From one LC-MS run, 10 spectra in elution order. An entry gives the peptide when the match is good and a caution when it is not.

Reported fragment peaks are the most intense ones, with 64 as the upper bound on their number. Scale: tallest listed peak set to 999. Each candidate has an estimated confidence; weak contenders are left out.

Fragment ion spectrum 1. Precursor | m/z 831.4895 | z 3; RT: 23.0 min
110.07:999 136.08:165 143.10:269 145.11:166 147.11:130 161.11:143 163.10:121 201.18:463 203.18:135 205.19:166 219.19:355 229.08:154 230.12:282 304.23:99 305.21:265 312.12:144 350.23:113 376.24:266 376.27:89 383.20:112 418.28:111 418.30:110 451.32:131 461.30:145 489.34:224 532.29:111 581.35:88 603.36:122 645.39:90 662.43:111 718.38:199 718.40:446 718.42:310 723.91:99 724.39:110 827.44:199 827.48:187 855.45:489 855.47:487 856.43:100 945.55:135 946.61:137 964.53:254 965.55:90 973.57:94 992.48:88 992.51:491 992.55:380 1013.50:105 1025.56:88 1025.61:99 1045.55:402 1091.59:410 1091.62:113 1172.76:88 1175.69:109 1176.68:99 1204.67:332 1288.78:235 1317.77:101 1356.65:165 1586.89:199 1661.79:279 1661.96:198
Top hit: (+304.21)-ALNDHHVLLEGTLLK(+304.21)PN (99%)
Chemical formula: C98[13C]14H186N30[15N]2O31; Monoisotopic mass: 2491.4372 Da; Mass error: +3.8 ppm; Specificity: one end was not made by the enzyme
Peaks accounted for:
110.07 999 imm(H)
136.08 165 ?
143.10 269 ?
145.11 166 ?
147.11 130 ?
161.11 143 ?
163.10 121 ?
201.18 463 ?
203.18 135 ?
205.19 166 ?
219.19 355 ?
229.08 154 ?
230.12 282 y2
304.23 99 ?
305.21 265 ?
312.12 144 ?
350.23 113 ?
376.24 266 ?
376.27 89 ?
383.20 112 ?
418.28 111 ?
418.30 110 ?
451.32 131 ?
461.30 145 ?
489.34 224 b2
532.29 111 ?
581.35 88 ?
603.36 122 ?
645.39 90 y3-NH3
662.43 111 y3
718.38 199 ?
718.40 446 b4
718.42 310 ?
723.91 99 b10++
724.39 110 ?
827.44 199 ?
827.48 187 ?
855.45 489 ?
855.47 487 b5
856.43 100 ?
945.55 135 y14++
946.61 137 ?
964.53 254 a6
965.55 90 ?
973.57 94 ?
992.48 88 ?
992.51 491 b6
992.55 380 ?
1013.50 105 ?
1025.56 88 ?
1025.61 99 ?
1045.55 402 ?
1091.59 410 b7
1091.62 113 ?
1172.76 88 ?
1175.69 109 y8
1176.68 99 a8
1204.67 332 b8
1288.78 235 y9
1317.77 101 b9
1356.65 165 ?
1586.89 199 b12-H2O
1661.79 279 ?
1661.96 198 ?

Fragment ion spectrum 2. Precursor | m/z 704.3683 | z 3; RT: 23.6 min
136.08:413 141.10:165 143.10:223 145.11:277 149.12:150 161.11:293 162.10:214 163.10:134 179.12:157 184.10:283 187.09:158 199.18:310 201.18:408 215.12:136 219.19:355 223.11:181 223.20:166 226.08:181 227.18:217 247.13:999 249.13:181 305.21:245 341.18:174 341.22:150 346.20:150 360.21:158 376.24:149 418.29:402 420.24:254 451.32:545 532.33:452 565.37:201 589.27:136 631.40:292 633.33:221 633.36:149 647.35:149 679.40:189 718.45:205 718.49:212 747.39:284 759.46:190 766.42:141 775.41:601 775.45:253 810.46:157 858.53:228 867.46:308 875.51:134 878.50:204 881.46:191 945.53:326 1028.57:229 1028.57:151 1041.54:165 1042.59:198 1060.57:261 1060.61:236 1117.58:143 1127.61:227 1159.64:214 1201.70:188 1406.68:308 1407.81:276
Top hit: IINEPTAAALSYGMNNK(+304.21) (99%)
Chemical formula: C85[13C]7H151N24[15N]O29S; Monoisotopic mass: 2110.1035 Da; Mass error: -9.7 ppm
Peaks accounted for:
136.08 413 imm(Y)
141.10 165 ?
143.10 223 ?
145.11 277 ?
149.12 150 ?
161.11 293 ?
162.10 214 ?
163.10 134 ?
179.12 157 ?
184.10 283 ?
187.09 158 ?
199.18 310 a2
201.18 408 ?
215.12 136 ?
219.19 355 ?
223.11 181 ?
223.20 166 ?
226.08 181 ?
227.18 217 b2
247.13 999 ?
249.13 181 ?
305.21 245 ?
341.18 174 ?
341.22 150 b3
346.20 150 ?
360.21 158 ?
376.24 149 ?
418.29 402 ?
420.24 254 ?
451.32 545 y1
532.33 452 ?
565.37 201 y2
589.27 136 ?
631.40 292 ?
633.33 221 ?
633.36 149 ?
647.35 149 ?
679.40 189 y3
718.45 205 ?
718.49 212 ?
747.39 284 ?
759.46 190 ?
766.42 141 ?
775.41 601 ?
775.45 253 ?
810.46 157 y4
858.53 228 ?
867.46 308 y5
875.51 134 ?
878.50 204 ?
881.46 191 b9
945.53 326 ?
1028.57 229 ?
1028.57 151 ?
1041.54 165 ?
1042.59 198 ?
1060.57 261 ?
1060.61 236 ?
1117.58 143 y7
1127.61 227 ?
1159.64 214 ?
1201.70 188 ?
1406.68 308 ?
1407.81 276 ?

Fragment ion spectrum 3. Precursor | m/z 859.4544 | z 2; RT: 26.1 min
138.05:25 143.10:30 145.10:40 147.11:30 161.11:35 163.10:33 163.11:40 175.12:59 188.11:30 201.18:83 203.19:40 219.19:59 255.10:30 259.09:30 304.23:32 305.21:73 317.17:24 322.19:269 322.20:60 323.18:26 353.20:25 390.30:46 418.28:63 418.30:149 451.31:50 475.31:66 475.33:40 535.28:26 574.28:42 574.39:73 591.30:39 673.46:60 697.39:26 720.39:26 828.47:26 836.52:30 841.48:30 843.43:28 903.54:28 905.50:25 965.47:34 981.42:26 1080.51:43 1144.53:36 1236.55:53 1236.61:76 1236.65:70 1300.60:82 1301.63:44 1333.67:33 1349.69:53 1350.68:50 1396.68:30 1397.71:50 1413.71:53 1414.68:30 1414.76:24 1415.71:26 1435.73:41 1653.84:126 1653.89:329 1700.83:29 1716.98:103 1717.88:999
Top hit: (+304.21)-IGVVYSGM(+15.99)GPDFR (99%)
Chemical formula: C70[13C]7H120N19[15N]O22S; Monoisotopic mass: 1716.8812 Da; Mass error: +7.6 ppm; Specificity: one end was not made by the enzyme
Peaks accounted for:
138.05 25 ?
143.10 30 ?
145.10 40 ?
147.11 30 ?
161.11 35 ?
163.10 33 ?
163.11 40 ?
175.12 59 y1
188.11 30 ?
201.18 83 ?
203.19 40 ?
219.19 59 ?
255.10 30 ?
259.09 30 ?
304.23 32 ?
305.21 73 intact tag
317.17 24 ?
322.19 269 y2
322.20 60 ?
323.18 26 ?
353.20 25 ?
390.30 46 a1
418.28 63 ?
418.30 149 b1
451.31 50 ?
475.31 66 b2
475.33 40 ?
535.28 26 ?
574.28 42 ?
574.39 73 b3
591.30 39 y5
673.46 60 b4
697.39 26 ?
720.39 26 ?
828.47 26 ?
836.52 30 b5
841.48 30 ?
843.43 28 ?
903.54 28 ?
905.50 25 ?
965.47 34 ?
981.42 26 ?
1080.51 43 y10-CH4SO
1144.53 36 y10
1236.55 53 ?
1236.61 76 ?
1236.65 70 ?
1300.60 82 y12
1301.63 44 ?
1333.67 33 ?
1349.69 53 ?
1350.68 50 ?
1396.68 30 b11
1397.71 50 ?
1413.71 53 ?
1414.68 30 ?
1414.76 24 ?
1415.71 26 ?
1435.73 41 ?
1653.84 126 ?
1653.89 329 ?
1700.83 29 ?
1716.98 103 ?
1717.88 999 ?

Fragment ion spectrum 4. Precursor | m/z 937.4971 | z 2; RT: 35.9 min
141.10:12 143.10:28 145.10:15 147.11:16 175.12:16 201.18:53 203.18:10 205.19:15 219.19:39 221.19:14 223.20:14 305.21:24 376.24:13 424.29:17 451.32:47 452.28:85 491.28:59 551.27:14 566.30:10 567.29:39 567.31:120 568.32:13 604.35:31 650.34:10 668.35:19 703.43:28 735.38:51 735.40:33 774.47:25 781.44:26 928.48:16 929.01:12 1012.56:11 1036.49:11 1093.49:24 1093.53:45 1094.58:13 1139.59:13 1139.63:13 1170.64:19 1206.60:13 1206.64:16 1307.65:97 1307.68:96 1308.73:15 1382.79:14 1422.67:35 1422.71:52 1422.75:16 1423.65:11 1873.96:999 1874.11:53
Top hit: (+304.21)-FN(+0.98)TIGVSDAISMGTR (90%)
Chemical formula: C73[13C]7H132N21[15N]O27S; Monoisotopic mass: 1872.9558 Da; Mass error: +12.7 ppm
Peaks accounted for:
141.10 12 ?
143.10 28 ?
145.10 15 ?
147.11 16 ?
175.12 16 y1
201.18 53 ?
203.18 10 ?
205.19 15 ?
219.19 39 ?
221.19 14 ?
223.20 14 ?
305.21 24 intact tag
376.24 13 ?
424.29 17 a1
451.32 47 ?
452.28 85 b1
491.28 59 ?
551.27 14 y5
566.30 10 ?
567.29 39 ?
567.31 120 b2
568.32 13 ?
604.35 31 ?
650.34 10 b3-H2O
668.35 19 b3
703.43 28 ?
735.38 51 y7
735.40 33 ?
774.47 25 ?
781.44 26 b4
928.48 16 precursor-H2O++
929.01 12 ?
1012.56 11 ?
1036.49 11 y10
1093.49 24 ?
1093.53 45 y11
1094.58 13 ?
1139.59 13 b8
1139.63 13 ?
1170.64 19 ?
1206.60 13 y12
1206.64 16 ?
1307.65 97 y13
1307.68 96 ?
1308.73 15 ?
1382.79 14 ?
1422.67 35 ?
1422.71 52 y14
1422.75 16 ?
1423.65 11 ?
1873.96 999 precursor
1874.11 53 ?

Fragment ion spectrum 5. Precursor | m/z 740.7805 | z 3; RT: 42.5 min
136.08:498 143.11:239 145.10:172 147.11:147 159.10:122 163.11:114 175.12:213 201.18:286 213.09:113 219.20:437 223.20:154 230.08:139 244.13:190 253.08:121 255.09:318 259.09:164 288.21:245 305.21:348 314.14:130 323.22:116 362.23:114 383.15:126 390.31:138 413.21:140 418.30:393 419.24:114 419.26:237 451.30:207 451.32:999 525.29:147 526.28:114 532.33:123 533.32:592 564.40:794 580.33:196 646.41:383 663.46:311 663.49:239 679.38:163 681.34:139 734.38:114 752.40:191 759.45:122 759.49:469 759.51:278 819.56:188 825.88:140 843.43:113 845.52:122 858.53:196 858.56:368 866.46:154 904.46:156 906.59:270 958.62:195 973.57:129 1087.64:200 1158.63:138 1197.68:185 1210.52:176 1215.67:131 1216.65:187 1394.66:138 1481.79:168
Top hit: (+304.21)-LDILVN(+0.98)NAGVSGVVIK(+304.21) (75%); alternatively (+304.21)-LDILVNN(+0.98)AGVSGVVIK(+304.21) (20%)
The peaks do not settle the modification site.
Taxon: Arachis hypogaea
Peaks accounted for for the first candidate:
136.08 498 ?
143.11 239 ?
145.10 172 ?
147.11 147 ?
159.10 122 ?
163.11 114 ?
175.12 213 ?
201.18 286 ?
213.09 113 ?
219.20 437 ?
223.20 154 ?
230.08 139 ?
244.13 190 int GVS
253.08 121 ?
255.09 318 ?
259.09 164 ?
288.21 245 ?
305.21 348 ?
314.14 130 ?
323.22 116 ?
362.23 114 ?
383.15 126 ?
390.31 138 a1
413.21 140 ?
418.30 393 b1
419.24 114 ?
419.26 237 ?
451.30 207 ?
451.32 999 y1
525.29 147 ?
526.28 114 ?
532.33 123 ?
533.32 592 b2
564.40 794 y2
580.33 196 ?
646.41 383 b3
663.46 311 y3
663.49 239 ?
679.38 163 ?
681.34 139 ?
734.38 114 ?
752.40 191 ?
759.45 122 ?
759.49 469 b4
759.51 278 ?
819.56 188 y5
825.88 140 ?
843.43 113 ?
845.52 122 ?
858.53 196 ?
858.56 368 b5
866.46 154 ?
904.46 156 ?
906.59 270 y6
958.62 195 ?
973.57 129 b6
1087.64 200 b7
1158.63 138 ?
1197.68 185 b9-H2O
1210.52 176 ?
1215.67 131 b9
1216.65 187 ?
1394.66 138 ?
1481.79 168 ?

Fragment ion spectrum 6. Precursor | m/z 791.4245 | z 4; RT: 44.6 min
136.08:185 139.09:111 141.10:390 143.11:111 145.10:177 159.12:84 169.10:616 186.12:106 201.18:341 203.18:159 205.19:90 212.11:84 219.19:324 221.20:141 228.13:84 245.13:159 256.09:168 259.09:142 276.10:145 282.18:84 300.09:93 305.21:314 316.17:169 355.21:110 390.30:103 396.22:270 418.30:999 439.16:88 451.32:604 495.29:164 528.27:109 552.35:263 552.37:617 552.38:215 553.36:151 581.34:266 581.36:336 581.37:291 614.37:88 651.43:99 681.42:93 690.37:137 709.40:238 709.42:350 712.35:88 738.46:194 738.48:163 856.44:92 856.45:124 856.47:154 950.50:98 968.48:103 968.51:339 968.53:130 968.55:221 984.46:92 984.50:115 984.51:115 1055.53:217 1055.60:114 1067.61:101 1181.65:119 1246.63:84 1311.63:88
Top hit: (+304.21)-LYQM(+15.99)QANGTLLFPAINVN(+0.98)DSVTK(+304.21) (55%); alternatively (+304.21)-LYQM(+15.99)QAN(+0.98)GTLLFPAINVNDSVTK(+304.21) (25%); alternatively (+304.21)-LYQM(+15.99)QANGTLLFPAIN(+0.98)VNDSVTK(+304.21) (10%)
The peaks do not settle the modification site.
Taxon: Arachis hypogaea
Peaks accounted for for the first candidate:
136.08 185 imm(Y)
139.09 111 ?
141.10 390 ?
143.11 111 ?
145.10 177 ?
159.12 84 ?
169.10 616 ?
186.12 106 ?
201.18 341 ?
203.18 159 ?
205.19 90 ?
212.11 84 ?
219.19 324 ?
221.20 141 ?
228.13 84 ?
245.13 159 ?
256.09 168 ?
259.09 142 ?
276.10 145 ?
282.18 84 ?
300.09 93 ?
305.21 314 intact tag
316.17 169 ?
355.21 110 ?
390.30 103 a1
396.22 270 int PAIN
418.30 999 b1
439.16 88 int YQM(+15.99)
451.32 604 y1
495.29 164 int PAINV
528.27 109 ?
552.35 263 ?
552.37 617 y2
552.38 215 ?
553.36 151 a2
581.34 266 ?
581.36 336 b2
581.37 291 ?
614.37 88 ?
651.43 99 y3
681.42 93 a3
690.37 137 ?
709.40 238 ?
709.42 350 b3
712.35 88 ?
738.46 194 y4
738.48 163 ?
856.44 92 ?
856.45 124 b4
856.47 154 ?
950.50 98 y6-H2O
968.48 103 ?
968.51 339 y6
968.53 130 ?
968.55 221 ?
984.46 92 ?
984.50 115 ?
984.51 115 b5
1055.53 217 ?
1055.60 114 ?
1067.61 101 y7
1181.65 119 y8
1246.63 84 ?
1311.63 88 ?

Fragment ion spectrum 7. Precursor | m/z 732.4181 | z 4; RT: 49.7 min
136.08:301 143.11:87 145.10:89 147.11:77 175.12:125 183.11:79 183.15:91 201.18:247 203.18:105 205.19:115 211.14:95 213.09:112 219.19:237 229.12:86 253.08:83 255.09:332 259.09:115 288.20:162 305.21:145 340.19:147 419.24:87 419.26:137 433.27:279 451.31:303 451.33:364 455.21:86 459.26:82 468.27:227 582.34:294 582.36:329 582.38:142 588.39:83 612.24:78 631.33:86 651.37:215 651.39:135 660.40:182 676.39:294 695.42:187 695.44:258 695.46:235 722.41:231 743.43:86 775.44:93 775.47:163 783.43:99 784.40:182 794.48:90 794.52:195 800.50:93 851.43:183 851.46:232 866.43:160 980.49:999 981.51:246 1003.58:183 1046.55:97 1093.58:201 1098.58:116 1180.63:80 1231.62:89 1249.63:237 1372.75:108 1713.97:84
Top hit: (+304.21)-SLGNVIDPIEVIN(+0.98)GISLEGLHK(+304.21) (45%)
Peaks accounted for:
136.08 301 ?
143.11 87 ?
145.10 89 ?
147.11 77 ?
175.12 125 ?
183.11 79 ?
183.15 91 ?
201.18 247 ?
203.18 105 ?
205.19 115 ?
211.14 95 ?
213.09 112 ?
219.19 237 ?
229.12 86 ?
253.08 83 ?
255.09 332 ?
259.09 115 ?
288.20 162 ?
305.21 145 intact tag
340.19 147 ?
419.24 87 ?
419.26 137 ?
433.27 279 ?
451.31 303 ?
451.33 364 ?
455.21 86 ?
459.26 82 ?
468.27 227 ?
582.34 294 ?
582.36 329 ?
582.38 142 ?
588.39 83 y2
612.24 78 ?
631.33 86 ?
651.37 215 ?
651.39 135 ?
660.40 182 ?
676.39 294 b4
695.42 187 ?
695.44 258 ?
695.46 235 ?
722.41 231 ?
743.43 86 y11++
775.44 93 ?
775.47 163 b5
783.43 99 ?
784.40 182 ?
794.48 90 ?
794.52 195 ?
800.50 93 ?
851.43 183 ?
851.46 232 ?
866.43 160 ?
980.49 999 ?
981.51 246 ?
1003.58 183 b7
1046.55 97 ?
1093.58 201 ?
1098.58 116 ?
1180.63 80 ?
1231.62 89 ?
1249.63 237 ?
1372.75 108 y10
1713.97 84 y13

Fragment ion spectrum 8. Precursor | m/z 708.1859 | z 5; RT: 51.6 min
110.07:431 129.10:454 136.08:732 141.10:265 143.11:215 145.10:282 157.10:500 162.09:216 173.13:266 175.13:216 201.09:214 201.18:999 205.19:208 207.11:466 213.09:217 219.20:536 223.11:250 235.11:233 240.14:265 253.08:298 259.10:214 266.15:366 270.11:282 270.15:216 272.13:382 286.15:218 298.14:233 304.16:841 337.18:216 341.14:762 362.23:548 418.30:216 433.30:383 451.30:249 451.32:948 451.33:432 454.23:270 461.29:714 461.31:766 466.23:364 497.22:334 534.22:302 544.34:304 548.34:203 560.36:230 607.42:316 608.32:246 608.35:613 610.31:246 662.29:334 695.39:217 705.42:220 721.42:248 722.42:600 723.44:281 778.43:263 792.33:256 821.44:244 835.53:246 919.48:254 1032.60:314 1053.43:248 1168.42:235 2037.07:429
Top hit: (+304.21)-GVM(+15.99)LGPDQPVILHMLDIPPAAESLN(+0.98)GVK(+304.21) (35%); alternatively (+304.21)-GVM(+15.99)LGPDQPVILHMLDIPPAAESLNGVK(+304.21) via the M+1 peak (15%)
Deamidation and a 13C precursor both add about 1 Da.
Peaks accounted for for the first candidate:
110.07 431 imm(H)
129.10 454 ?
136.08 732 ?
141.10 265 ?
143.11 215 ?
145.10 282 ?
157.10 500 ?
162.09 216 ?
173.13 266 ?
175.13 216 ?
201.09 214 ?
201.18 999 ?
205.19 208 ?
207.11 466 ?
213.09 217 ?
219.20 536 ?
223.11 250 ?
235.11 233 ?
240.14 265 ?
253.08 298 ?
259.10 214 ?
266.15 366 int PPA
270.11 282 int GPD
270.15 216 ?
272.13 382 ?
286.15 218 ?
298.14 233 ?
304.16 841 ?
337.18 216 ?
341.14 762 int PDQ
362.23 548 b1
418.30 216 ?
433.30 383 a2
451.30 249 ?
451.32 948 y1
451.33 432 ?
454.23 270 ?
461.29 714 ?
461.31 766 b2
466.23 364 int PPAAE
497.22 334 int HMLD
534.22 302 ?
544.34 304 b3-CH4SO
548.34 203 ?
560.36 230 ?
607.42 316 ?
608.32 246 ?
608.35 613 b3
610.31 246 ?
662.29 334 ?
695.39 217 precursor-CH4SO^5
705.42 220 y4-NH3
721.42 248 b4
722.42 600 ?
723.44 281 ?
778.43 263 b5
792.33 256 ?
821.44 244 ?
835.53 246 y5
919.48 254 ?
1032.60 314 ?
1053.43 248 ?
1168.42 235 ?
2037.07 429 b16

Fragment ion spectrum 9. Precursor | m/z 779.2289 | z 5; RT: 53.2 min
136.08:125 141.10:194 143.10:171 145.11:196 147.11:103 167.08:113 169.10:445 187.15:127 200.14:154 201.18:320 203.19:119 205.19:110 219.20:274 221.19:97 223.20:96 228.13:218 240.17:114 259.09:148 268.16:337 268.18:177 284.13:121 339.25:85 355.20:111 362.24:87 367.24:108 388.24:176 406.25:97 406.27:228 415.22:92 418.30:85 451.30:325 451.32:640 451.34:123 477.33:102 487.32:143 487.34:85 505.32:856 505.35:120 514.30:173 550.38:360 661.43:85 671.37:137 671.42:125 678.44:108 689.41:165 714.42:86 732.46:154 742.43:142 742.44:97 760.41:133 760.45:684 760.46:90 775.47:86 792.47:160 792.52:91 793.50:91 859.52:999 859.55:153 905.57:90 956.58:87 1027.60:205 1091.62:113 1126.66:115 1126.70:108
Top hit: (+304.21)-TVPSAVPAVVFLSGGQSEEEATLNLN(+0.98)AINQVK(+304.21) (65%); alternatively (+304.21)-TVPSAVPAVVFLSGGQSEEEATLNLNAINQVK(+304.21) via the M+1 peak (10%); alternatively (+304.21)-TVPSAVPAVVFLSGGQSEEEATLN(+0.98)LNAINQVK(+304.21) (5%)
Peaks accounted for for the first candidate:
136.08 125 ?
141.10 194 int PA-CO
143.10 171 ?
145.11 196 ?
147.11 103 ?
167.08 113 ?
169.10 445 int PA
187.15 127 ?
200.14 154 ?
201.18 320 ?
203.19 119 ?
205.19 110 ?
219.20 274 ?
221.19 97 ?
223.20 96 ?
228.13 218 int LN
240.17 114 ?
259.09 148 int EE
268.16 337 int AVP
268.18 177 ?
284.13 121 ?
339.25 85 ?
355.20 111 ?
362.24 87 ?
367.24 108 ?
388.24 176 y4-NH3++
406.25 97 ?
406.27 228 b1
415.22 92 ?
418.30 85 ?
451.30 325 ?
451.32 640 y1
451.34 123 ?
477.33 102 a2
487.32 143 b2-H2O
487.34 85 ?
505.32 856 b2
505.35 120 ?
514.30 173 ?
550.38 360 y2
661.43 85 ?
671.37 137 ?
671.42 125 b4-H2O
678.44 108 y3
689.41 165 b4
714.42 86 ?
732.46 154 a5
742.43 142 ?
742.44 97 b5-H2O
760.41 133 ?
760.45 684 b5
760.46 90 ?
775.47 86 y4-NH3
792.47 160 ?
792.52 91 ?
793.50 91 ?
859.52 999 b6
859.55 153 ?
905.57 90 y5
956.58 87 b7
1027.60 205 b8
1091.62 113 y7
1126.66 115 b9
1126.70 108 ?

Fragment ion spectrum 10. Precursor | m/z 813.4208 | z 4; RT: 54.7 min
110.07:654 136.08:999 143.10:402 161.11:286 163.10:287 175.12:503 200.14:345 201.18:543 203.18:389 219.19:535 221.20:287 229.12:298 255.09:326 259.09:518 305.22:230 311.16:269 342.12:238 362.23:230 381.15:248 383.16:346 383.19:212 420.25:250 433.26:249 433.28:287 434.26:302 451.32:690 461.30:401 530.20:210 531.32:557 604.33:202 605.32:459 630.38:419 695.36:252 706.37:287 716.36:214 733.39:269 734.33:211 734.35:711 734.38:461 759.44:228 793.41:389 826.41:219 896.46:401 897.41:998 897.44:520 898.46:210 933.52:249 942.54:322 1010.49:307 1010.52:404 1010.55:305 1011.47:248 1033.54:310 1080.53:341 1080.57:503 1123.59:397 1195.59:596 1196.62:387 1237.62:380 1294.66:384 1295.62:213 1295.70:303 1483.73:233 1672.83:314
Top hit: (+304.21)-QGN(+0.98)EYLINLIDSPGHVDFSSEVTAALR (80%); alternatively (+304.21)-Q(+0.98)GNEYLINLIDSPGHVDFSSEVTAALR (15%)
The peaks do not settle the modification site.
Peaks accounted for for the first candidate:
110.07 654 imm(H)
136.08 999 imm(Y)
143.10 402 ?
161.11 286 ?
163.10 287 ?
175.12 503 y1
200.14 345 ?
201.18 543 ?
203.18 389 ?
219.19 535 ?
221.20 287 ?
229.12 298 ?
255.09 326 ?
259.09 518 ?
305.22 230 ?
311.16 269 ?
342.12 238 ?
362.23 230 ?
381.15 248 ?
383.16 346 ?
383.19 212 ?
420.25 250 ?
433.26 249 b1
433.28 287 ?
434.26 302 ?
451.32 690 ?
461.30 401 ?
530.20 210 ?
531.32 557 y5
604.33 202 ?
605.32 459 b3
630.38 419 ?
695.36 252 ?
706.37 287 a4
716.36 214 y13++
733.39 269 ?
734.33 211 ?
734.35 711 b4
734.38 461 ?
759.44 228 y7
793.41 389 y15++
826.41 219 ?
896.46 401 ?
897.41 998 b5
897.44 520 ?
898.46 210 ?
933.52 249 ?
942.54 322 ?
1010.49 307 ?
1010.52 404 b6
1010.55 305 ?
1011.47 248 ?
1033.54 310 ?
1080.53 341 ?
1080.57 503 y10
1123.59 397 b7
1195.59 596 y11
1196.62 387 ?
1237.62 380 b8
1294.66 384 y12
1295.62 213 ?
1295.70 303 ?
1483.73 233 ?
1672.83 314 y16

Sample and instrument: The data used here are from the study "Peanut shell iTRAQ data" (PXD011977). Organism: Arachis hypogaea. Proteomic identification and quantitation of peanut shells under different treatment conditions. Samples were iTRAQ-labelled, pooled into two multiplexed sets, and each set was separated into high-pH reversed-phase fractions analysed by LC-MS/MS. Experimental condition: run type: fraction series; material: shell; extract: high-pH reversed-phase peptide fraction; itraq channels: mixed treatment conditions. The protein sample was treated with trypsin for digestion. Source instrument: TripleTOF 5600.